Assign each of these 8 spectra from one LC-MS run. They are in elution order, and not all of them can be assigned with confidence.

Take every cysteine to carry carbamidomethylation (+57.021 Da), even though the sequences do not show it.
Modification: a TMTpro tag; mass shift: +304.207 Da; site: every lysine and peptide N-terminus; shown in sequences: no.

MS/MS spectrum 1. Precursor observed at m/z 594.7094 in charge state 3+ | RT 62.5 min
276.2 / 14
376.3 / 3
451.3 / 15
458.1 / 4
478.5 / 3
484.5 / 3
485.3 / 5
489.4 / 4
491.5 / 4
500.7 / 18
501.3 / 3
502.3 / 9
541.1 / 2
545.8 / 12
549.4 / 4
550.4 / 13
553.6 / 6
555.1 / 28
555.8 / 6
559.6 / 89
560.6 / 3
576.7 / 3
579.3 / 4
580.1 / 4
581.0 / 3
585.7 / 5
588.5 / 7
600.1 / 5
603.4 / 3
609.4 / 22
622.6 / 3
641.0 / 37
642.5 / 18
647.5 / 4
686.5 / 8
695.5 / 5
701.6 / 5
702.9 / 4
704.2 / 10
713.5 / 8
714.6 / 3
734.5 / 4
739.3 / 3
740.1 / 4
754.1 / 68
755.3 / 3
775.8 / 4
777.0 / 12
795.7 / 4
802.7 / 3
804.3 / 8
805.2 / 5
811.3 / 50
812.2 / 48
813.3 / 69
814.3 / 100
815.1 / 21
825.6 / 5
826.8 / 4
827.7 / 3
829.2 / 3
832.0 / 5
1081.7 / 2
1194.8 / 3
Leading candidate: ALVLFKPETR
How sure: near certain
Marked peaks:
276.2 / 14 <y2>
376.3 / 3 <b1>
451.3 / 15 <?>
458.1 / 4 <?>
478.5 / 3 <?>
484.5 / 3 <?>
485.3 / 5 <y4-NH3>
489.4 / 4 <b2>
491.5 / 4 <?>
500.7 / 18 <?>
501.3 / 3 <?>
502.3 / 9 <y4>
541.1 / 2 <?>
545.8 / 12 <?>
549.4 / 4 <?>
550.4 / 13 <?>
553.6 / 6 <?>
555.1 / 28 <?>
555.8 / 6 <?>
559.6 / 89 <?>
560.6 / 3 <?>
576.7 / 3 <?>
579.3 / 4 <?>
580.1 / 4 <?>
581.0 / 3 <?>
585.7 / 5 <?>
588.5 / 7 <b3>
600.1 / 5 <?>
603.4 / 3 <?>
609.4 / 22 <?>
622.6 / 3 <?>
641.0 / 37 <b6++>
642.5 / 18 <?>
647.5 / 4 <y8++>
686.5 / 8 <?>
695.5 / 5 <?>
701.6 / 5 <b4>
702.9 / 4 <?>
704.2 / 10 <y9++>
713.5 / 8 <?>
714.6 / 3 <?>
734.5 / 4 <?>
739.3 / 3 <?>
740.1 / 4 <?>
754.1 / 68 <b8++>
755.3 / 3 <?>
775.8 / 4 <?>
777.0 / 12 <?>
795.7 / 4 <?>
802.7 / 3 <?>
804.3 / 8 <?>
805.2 / 5 <?>
811.3 / 50 <?>
812.2 / 48 <?>
813.3 / 69 <?>
814.3 / 100 <?>
815.1 / 21 <?>
825.6 / 5 <?>
826.8 / 4 <?>
827.7 / 3 <?>
829.2 / 3 <?>
832.0 / 5 <?>
1081.7 / 2 <y6>
1194.8 / 3 <y7>

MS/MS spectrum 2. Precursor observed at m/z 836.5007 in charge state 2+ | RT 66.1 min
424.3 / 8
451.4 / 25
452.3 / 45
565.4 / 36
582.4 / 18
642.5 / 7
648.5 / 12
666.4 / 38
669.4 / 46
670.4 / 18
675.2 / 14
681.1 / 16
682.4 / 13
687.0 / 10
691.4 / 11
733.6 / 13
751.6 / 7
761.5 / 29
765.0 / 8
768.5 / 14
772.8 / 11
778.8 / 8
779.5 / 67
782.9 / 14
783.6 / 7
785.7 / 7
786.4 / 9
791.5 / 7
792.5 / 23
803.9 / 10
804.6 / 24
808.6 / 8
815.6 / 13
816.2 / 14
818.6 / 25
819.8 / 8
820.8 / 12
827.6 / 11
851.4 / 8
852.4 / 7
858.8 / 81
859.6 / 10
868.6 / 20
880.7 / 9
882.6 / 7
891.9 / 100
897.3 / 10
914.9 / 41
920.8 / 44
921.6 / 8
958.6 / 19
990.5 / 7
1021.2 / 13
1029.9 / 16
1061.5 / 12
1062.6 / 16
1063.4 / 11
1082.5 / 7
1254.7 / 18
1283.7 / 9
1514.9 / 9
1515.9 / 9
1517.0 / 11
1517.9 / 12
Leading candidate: ITATIWSSGK
How sure: very likely
Marked peaks:
424.3 / 8 <?>
451.4 / 25 <y1>
452.3 / 45 <?>
565.4 / 36 <?>
582.4 / 18 <?>
642.5 / 7 <?>
648.5 / 12 <?>
666.4 / 38 <?>
669.4 / 46 <?>
670.4 / 18 <?>
675.2 / 14 <?>
681.1 / 16 <?>
682.4 / 13 <y4>
687.0 / 10 <?>
691.4 / 11 <b4>
733.6 / 13 <?>
751.6 / 7 <?>
761.5 / 29 <?>
765.0 / 8 <?>
768.5 / 14 <?>
772.8 / 11 <?>
778.8 / 8 <?>
779.5 / 67 <?>
782.9 / 14 <?>
783.6 / 7 <?>
785.7 / 7 <?>
786.4 / 9 <b5-H2O>
791.5 / 7 <?>
792.5 / 23 <?>
803.9 / 10 <?>
804.6 / 24 <b5>
808.6 / 8 <?>
815.6 / 13 <?>
816.2 / 14 <?>
818.6 / 25 <?>
819.8 / 8 <?>
820.8 / 12 <?>
827.6 / 11 <precursor-H2O++>
851.4 / 8 <y5-NH3>
852.4 / 7 <?>
858.8 / 81 <?>
859.6 / 10 <?>
868.6 / 20 <y5>
880.7 / 9 <?>
882.6 / 7 <?>
891.9 / 100 <?>
897.3 / 10 <?>
914.9 / 41 <?>
920.8 / 44 <?>
921.6 / 8 <?>
958.6 / 19 <?>
990.5 / 7 <b6>
1021.2 / 13 <?>
1029.9 / 16 <?>
1061.5 / 12 <?>
1062.6 / 16 <?>
1063.4 / 11 <?>
1082.5 / 7 <y7>
1254.7 / 18 <y9>
1283.7 / 9 <?>
1514.9 / 9 <?>
1515.9 / 9 <?>
1517.0 / 11 <?>
1517.9 / 12 <?>

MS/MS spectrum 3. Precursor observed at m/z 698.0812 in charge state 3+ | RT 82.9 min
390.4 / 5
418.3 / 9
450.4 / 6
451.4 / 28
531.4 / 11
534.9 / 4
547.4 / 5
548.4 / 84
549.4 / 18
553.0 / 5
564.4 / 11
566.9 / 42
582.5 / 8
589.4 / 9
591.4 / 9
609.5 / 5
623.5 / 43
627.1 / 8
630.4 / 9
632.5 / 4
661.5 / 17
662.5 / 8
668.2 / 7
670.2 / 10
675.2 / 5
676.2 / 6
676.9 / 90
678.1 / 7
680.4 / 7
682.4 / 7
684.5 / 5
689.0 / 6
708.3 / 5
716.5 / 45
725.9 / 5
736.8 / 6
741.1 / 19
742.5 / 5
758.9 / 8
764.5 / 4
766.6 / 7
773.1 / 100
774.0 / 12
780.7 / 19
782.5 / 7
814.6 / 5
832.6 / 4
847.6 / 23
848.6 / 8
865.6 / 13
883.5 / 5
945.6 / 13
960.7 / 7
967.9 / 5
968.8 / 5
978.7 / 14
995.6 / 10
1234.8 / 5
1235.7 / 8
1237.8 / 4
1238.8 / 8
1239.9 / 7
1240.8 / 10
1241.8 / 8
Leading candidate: M(ox)PLYGLHLWLPK
How sure: very likely
Marked peaks:
390.4 / 5 <?>
418.3 / 9 <?>
450.4 / 6 <?>
451.4 / 28 <y1>
531.4 / 11 <y2-NH3 or b2-H2O>
534.9 / 4 <?>
547.4 / 5 <?>
548.4 / 84 <y2>
549.4 / 18 <?>
553.0 / 5 <?>
564.4 / 11 <?>
566.9 / 42 <b7++>
582.5 / 8 <?>
589.4 / 9 <?>
591.4 / 9 <?>
609.5 / 5 <?>
623.5 / 43 <b8++>
627.1 / 8 <?>
630.4 / 9 <?>
632.5 / 4 <?>
661.5 / 17 <y3>
662.5 / 8 <?>
668.2 / 7 <?>
670.2 / 10 <?>
675.2 / 5 <?>
676.2 / 6 <?>
676.9 / 90 <?>
678.1 / 7 <?>
680.4 / 7 <?>
682.4 / 7 <?>
684.5 / 5 <?>
689.0 / 6 <?>
708.3 / 5 <?>
716.5 / 45 <?>
725.9 / 5 <?>
736.8 / 6 <?>
741.1 / 19 <?>
742.5 / 5 <?>
758.9 / 8 <?>
764.5 / 4 <?>
766.6 / 7 <?>
773.1 / 100 <b10++>
774.0 / 12 <?>
780.7 / 19 <?>
782.5 / 7 <?>
814.6 / 5 <?>
832.6 / 4 <?>
847.6 / 23 <y4>
848.6 / 8 <y4 iso1>
865.6 / 13 <?>
883.5 / 5 <?>
945.6 / 13 <?>
960.7 / 7 <y5>
967.9 / 5 <?>
968.8 / 5 <?>
978.7 / 14 <?>
995.6 / 10 <b6>
1234.8 / 5 <?>
1235.7 / 8 <?>
1237.8 / 4 <?>
1238.8 / 8 <?>
1239.9 / 7 <?>
1240.8 / 10 <?>
1241.8 / 8 <?>

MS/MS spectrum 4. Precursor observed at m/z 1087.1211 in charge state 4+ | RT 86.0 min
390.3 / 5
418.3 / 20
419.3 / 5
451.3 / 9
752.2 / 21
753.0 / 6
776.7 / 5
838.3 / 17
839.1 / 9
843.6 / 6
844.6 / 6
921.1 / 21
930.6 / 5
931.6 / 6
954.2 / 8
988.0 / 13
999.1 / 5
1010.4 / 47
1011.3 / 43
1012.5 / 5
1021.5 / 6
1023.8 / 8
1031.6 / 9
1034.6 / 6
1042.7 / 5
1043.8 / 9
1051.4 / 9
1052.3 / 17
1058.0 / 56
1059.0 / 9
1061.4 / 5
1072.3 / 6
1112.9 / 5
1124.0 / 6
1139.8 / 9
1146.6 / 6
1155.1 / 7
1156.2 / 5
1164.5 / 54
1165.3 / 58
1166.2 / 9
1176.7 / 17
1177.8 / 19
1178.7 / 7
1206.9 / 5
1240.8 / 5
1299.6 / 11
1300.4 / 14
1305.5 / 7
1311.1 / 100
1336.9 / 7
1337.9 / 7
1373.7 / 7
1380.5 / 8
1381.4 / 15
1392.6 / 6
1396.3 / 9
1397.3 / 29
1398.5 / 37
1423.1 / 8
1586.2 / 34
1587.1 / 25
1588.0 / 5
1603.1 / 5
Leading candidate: IPNTSLFVPLTVKPQGPSADGDVGAELTRPLDK
How sure: very likely
Marked peaks:
390.3 / 5 <a1>
418.3 / 20 <b1>
419.3 / 5 <b1 iso1>
451.3 / 9 <y1>
752.2 / 21 <y11++>
753.0 / 6 <?>
776.7 / 5 <?>
838.3 / 17 <y13++>
839.1 / 9 <?>
843.6 / 6 <?>
844.6 / 6 <?>
921.1 / 21 <?>
930.6 / 5 <b6>
931.6 / 6 <?>
954.2 / 8 <?>
988.0 / 13 <?>
999.1 / 5 <?>
1010.4 / 47 <b13++>
1011.3 / 43 <?>
1012.5 / 5 <?>
1021.5 / 6 <?>
1023.8 / 8 <?>
1031.6 / 9 <?>
1034.6 / 6 <?>
1042.7 / 5 <y18-H2O++>
1043.8 / 9 <?>
1051.4 / 9 <y18++ or y25-H2O+++>
1052.3 / 17 <?>
1058.0 / 56 <?>
1059.0 / 9 <?>
1061.4 / 5 <?>
1072.3 / 6 <?>
1112.9 / 5 <?>
1124.0 / 6 <?>
1139.8 / 9 <?>
1146.6 / 6 <y7>
1155.1 / 7 <y20-H2O++>
1156.2 / 5 <?>
1164.5 / 54 <y20++>
1165.3 / 58 <?>
1166.2 / 9 <?>
1176.7 / 17 <b8>
1177.8 / 19 <?>
1178.7 / 7 <?>
1206.9 / 5 <?>
1240.8 / 5 <?>
1299.6 / 11 <?>
1300.4 / 14 <?>
1305.5 / 7 <?>
1311.1 / 100 <?>
1336.9 / 7 <?>
1337.9 / 7 <?>
1373.7 / 7 <?>
1380.5 / 8 <y21++>
1381.4 / 15 <?>
1392.6 / 6 <?>
1396.3 / 9 <?>
1397.3 / 29 <?>
1398.5 / 37 <?>
1423.1 / 8 <?>
1586.2 / 34 <?>
1587.1 / 25 <?>
1588.0 / 5 <?>
1603.1 / 5 <?>

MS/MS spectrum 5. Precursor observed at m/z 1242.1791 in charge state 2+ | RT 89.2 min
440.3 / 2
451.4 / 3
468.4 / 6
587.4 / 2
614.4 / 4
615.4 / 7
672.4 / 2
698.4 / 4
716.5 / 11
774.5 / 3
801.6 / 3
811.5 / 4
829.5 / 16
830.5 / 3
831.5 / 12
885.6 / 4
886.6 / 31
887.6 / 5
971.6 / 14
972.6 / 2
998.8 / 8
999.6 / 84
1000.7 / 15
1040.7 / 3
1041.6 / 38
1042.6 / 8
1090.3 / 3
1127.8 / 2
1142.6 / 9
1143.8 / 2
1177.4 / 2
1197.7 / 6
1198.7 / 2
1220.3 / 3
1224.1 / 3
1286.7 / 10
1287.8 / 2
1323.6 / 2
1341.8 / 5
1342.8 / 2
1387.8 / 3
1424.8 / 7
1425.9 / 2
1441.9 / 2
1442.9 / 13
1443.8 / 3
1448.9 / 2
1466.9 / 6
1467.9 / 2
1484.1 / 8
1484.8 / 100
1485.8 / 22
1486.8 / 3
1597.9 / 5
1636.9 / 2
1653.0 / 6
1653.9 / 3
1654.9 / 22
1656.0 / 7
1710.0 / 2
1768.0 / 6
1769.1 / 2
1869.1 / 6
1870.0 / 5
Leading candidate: YFTLGLPTGSTPLGCYK
How sure: near certain
Marked peaks:
440.3 / 2 <a1>
451.4 / 3 <y1>
468.4 / 6 <b1>
587.4 / 2 <a2>
614.4 / 4 <y2>
615.4 / 7 <b2>
672.4 / 2 <?>
698.4 / 4 <b3-H2O>
716.5 / 11 <b3>
774.5 / 3 <y3>
801.6 / 3 <a4>
811.5 / 4 <b4-H2O>
829.5 / 16 <b4>
830.5 / 3 <b4 iso1>
831.5 / 12 <y4>
885.6 / 4 <?>
886.6 / 31 <b5>
887.6 / 5 <b5 iso1>
971.6 / 14 <a6>
972.6 / 2 <?>
998.8 / 8 <?>
999.6 / 84 <b6>
1000.7 / 15 <b6 iso1>
1040.7 / 3 <?>
1041.6 / 38 <y6>
1042.6 / 8 <y6 iso1>
1090.3 / 3 <?>
1127.8 / 2 <?>
1142.6 / 9 <y7>
1143.8 / 2 <?>
1177.4 / 2 <?>
1197.7 / 6 <b8>
1198.7 / 2 <b8 iso1>
1220.3 / 3 <?>
1224.1 / 3 <?>
1286.7 / 10 <y9>
1287.8 / 2 <y9 iso1>
1323.6 / 2 <?>
1341.8 / 5 <b10>
1342.8 / 2 <b10 iso1>
1387.8 / 3 <y10>
1424.8 / 7 <b11-H2O>
1425.9 / 2 <?>
1441.9 / 2 <?>
1442.9 / 13 <b11>
1443.8 / 3 <b11 iso1>
1448.9 / 2 <?>
1466.9 / 6 <y11-H2O>
1467.9 / 2 <?>
1484.1 / 8 <?>
1484.8 / 100 <y11>
1485.8 / 22 <y11 iso1>
1486.8 / 3 <?>
1597.9 / 5 <y12>
1636.9 / 2 <y13-H2O>
1653.0 / 6 <b13>
1653.9 / 3 <b13 iso1>
1654.9 / 22 <y13>
1656.0 / 7 <y13 iso1>
1710.0 / 2 <b14>
1768.0 / 6 <y14>
1769.1 / 2 <y14 iso1>
1869.1 / 6 <y15>
1870.0 / 5 <b15>

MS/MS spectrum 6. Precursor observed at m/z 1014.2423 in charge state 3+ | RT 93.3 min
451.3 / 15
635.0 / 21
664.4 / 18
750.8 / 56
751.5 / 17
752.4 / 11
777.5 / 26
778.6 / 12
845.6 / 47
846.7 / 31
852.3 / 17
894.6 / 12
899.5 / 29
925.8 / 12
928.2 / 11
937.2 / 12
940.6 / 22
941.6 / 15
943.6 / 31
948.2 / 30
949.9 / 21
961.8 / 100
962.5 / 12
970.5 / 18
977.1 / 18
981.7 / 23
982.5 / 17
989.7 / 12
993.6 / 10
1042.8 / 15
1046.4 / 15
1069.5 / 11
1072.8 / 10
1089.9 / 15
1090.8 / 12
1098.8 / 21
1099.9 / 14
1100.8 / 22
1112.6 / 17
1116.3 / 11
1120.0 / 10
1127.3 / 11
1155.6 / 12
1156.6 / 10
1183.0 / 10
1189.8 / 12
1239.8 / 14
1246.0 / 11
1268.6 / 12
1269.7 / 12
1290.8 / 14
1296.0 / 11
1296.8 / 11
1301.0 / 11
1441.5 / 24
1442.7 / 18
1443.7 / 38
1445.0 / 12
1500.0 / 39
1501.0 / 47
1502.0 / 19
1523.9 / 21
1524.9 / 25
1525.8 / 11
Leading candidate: MLDLYSQISSVPIGYSHPALLK
How sure: near certain
Marked peaks:
451.3 / 15 <y1>
635.0 / 21 <?>
664.4 / 18 <b3>
750.8 / 56 <y11++>
751.5 / 17 <?>
752.4 / 11 <?>
777.5 / 26 <b4>
778.6 / 12 <b4 iso1>
845.6 / 47 <y5>
846.7 / 31 <y5 iso1>
852.3 / 17 <?>
894.6 / 12 <?>
899.5 / 29 <?>
925.8 / 12 <?>
928.2 / 11 <?>
937.2 / 12 <?>
940.6 / 22 <b5>
941.6 / 15 <b5 iso1>
943.6 / 31 <y15++>
948.2 / 30 <?>
949.9 / 21 <?>
961.8 / 100 <?>
962.5 / 12 <?>
970.5 / 18 <?>
977.1 / 18 <?>
981.7 / 23 <?>
982.5 / 17 <?>
989.7 / 12 <?>
993.6 / 10 <?>
1042.8 / 15 <?>
1046.4 / 15 <?>
1069.5 / 11 <?>
1072.8 / 10 <?>
1089.9 / 15 <?>
1090.8 / 12 <?>
1098.8 / 21 <b17++>
1099.9 / 14 <?>
1100.8 / 22 <?>
1112.6 / 17 <?>
1116.3 / 11 <?>
1120.0 / 10 <?>
1127.3 / 11 <?>
1155.6 / 12 <b7>
1156.6 / 10 <b7 iso1>
1183.0 / 10 <b19++>
1189.8 / 12 <?>
1239.8 / 14 <?>
1246.0 / 11 <?>
1268.6 / 12 <?>
1269.7 / 12 <?>
1290.8 / 14 <?>
1296.0 / 11 <b21++>
1296.8 / 11 <?>
1301.0 / 11 <?>
1441.5 / 24 <?>
1442.7 / 18 <?>
1443.7 / 38 <?>
1445.0 / 12 <?>
1500.0 / 39 <y11>
1501.0 / 47 <?>
1502.0 / 19 <?>
1523.9 / 21 <b11-H2O>
1524.9 / 25 <?>
1525.8 / 11 <?>

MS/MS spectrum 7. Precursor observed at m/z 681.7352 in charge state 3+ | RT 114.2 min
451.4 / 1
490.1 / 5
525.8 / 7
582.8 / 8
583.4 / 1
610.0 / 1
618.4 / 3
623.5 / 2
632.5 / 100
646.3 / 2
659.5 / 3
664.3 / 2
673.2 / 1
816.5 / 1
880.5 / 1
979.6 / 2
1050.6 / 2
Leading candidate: ALEDFLASLRTAK
How sure: likely
Marked peaks:
451.4 / 1 <y1>
490.1 / 5 <y6++>
525.8 / 7 <y7++>
582.8 / 8 <y8++>
583.4 / 1 <?>
610.0 / 1 <?>
618.4 / 3 <b3>
623.5 / 2 <?>
632.5 / 100 <b9++>
646.3 / 2 <?>
659.5 / 3 <?>
664.3 / 2 <?>
673.2 / 1 <?>
816.5 / 1 <?>
880.5 / 1 <b5>
979.6 / 2 <y6>
1050.6 / 2 <?>

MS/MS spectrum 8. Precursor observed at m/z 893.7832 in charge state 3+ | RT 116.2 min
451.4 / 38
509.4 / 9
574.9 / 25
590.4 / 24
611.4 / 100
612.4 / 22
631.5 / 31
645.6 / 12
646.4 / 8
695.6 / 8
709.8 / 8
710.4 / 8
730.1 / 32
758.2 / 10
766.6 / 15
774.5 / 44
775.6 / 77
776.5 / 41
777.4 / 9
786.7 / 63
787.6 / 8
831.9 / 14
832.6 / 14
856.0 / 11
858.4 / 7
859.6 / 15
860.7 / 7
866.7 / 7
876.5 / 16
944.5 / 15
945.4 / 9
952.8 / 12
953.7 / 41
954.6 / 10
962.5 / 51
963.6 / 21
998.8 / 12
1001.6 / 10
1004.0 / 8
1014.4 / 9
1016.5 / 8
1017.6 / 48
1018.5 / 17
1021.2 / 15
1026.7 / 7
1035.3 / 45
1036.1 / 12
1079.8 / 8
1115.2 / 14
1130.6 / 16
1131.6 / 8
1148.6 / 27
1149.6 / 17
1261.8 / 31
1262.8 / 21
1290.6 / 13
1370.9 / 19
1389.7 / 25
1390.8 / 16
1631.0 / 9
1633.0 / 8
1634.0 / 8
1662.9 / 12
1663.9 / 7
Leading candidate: DAVWWWLQCIQDYCK
How sure: near certain
Marked peaks:
451.4 / 38 <y1>
509.4 / 9 <y5++>
574.9 / 25 <b6++>
590.4 / 24 <b3>
611.4 / 100 <y2>
612.4 / 22 <y2 iso1>
631.5 / 31 <b7++>
645.6 / 12 <?>
646.4 / 8 <?>
695.6 / 8 <b8++>
709.8 / 8 <y8++>
710.4 / 8 <?>
730.1 / 32 <?>
758.2 / 10 <?>
766.6 / 15 <y9++ or b9-H2O++>
774.5 / 44 <y3>
775.6 / 77 <b9++>
776.5 / 41 <?>
777.4 / 9 <?>
786.7 / 63 <?>
787.6 / 8 <?>
831.9 / 14 <b10++>
832.6 / 14 <?>
856.0 / 11 <?>
858.4 / 7 <?>
859.6 / 15 <y10++>
860.7 / 7 <?>
866.7 / 7 <?>
876.5 / 16 <?>
944.5 / 15 <b12-H2O++ or b5-H2O>
945.4 / 9 <?>
952.8 / 12 <y11++>
953.7 / 41 <b12++>
954.6 / 10 <?>
962.5 / 51 <b5>
963.6 / 21 <b5 iso1>
998.8 / 12 <?>
1001.6 / 10 <?>
1004.0 / 8 <?>
1014.4 / 9 <?>
1016.5 / 8 <?>
1017.6 / 48 <y5>
1018.5 / 17 <y5 iso1>
1021.2 / 15 <?>
1026.7 / 7 <?>
1035.3 / 45 <b13++>
1036.1 / 12 <?>
1079.8 / 8 <?>
1115.2 / 14 <b14++>
1130.6 / 16 <?>
1131.6 / 8 <?>
1148.6 / 27 <b6>
1149.6 / 17 <b6 iso1>
1261.8 / 31 <b7>
1262.8 / 21 <b7 iso1>
1290.6 / 13 <y7>
1370.9 / 19 <?>
1389.7 / 25 <b8>
1390.8 / 16 <b8 iso1>
1631.0 / 9 <?>
1633.0 / 8 <?>
1634.0 / 8 <?>
1662.9 / 12 <b10>
1663.9 / 7 <b10 iso1>

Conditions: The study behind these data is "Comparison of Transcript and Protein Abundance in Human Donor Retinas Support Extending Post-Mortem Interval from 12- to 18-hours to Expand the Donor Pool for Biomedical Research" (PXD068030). Sample species: Homo sapiens. Recorded for this sample: material: retina (macular punch inferior to fovea); mixed in multiplex: post-mortem interval 12 h and 18 h, 7 donors; fraction: high pH fraction 40% acetonitrile. Digestion: trypsin. Fragmentation by CID; spectra measured on Orbitrap Eclipse. Fragments were measured at unit resolution, so match them within 0.5 m/z.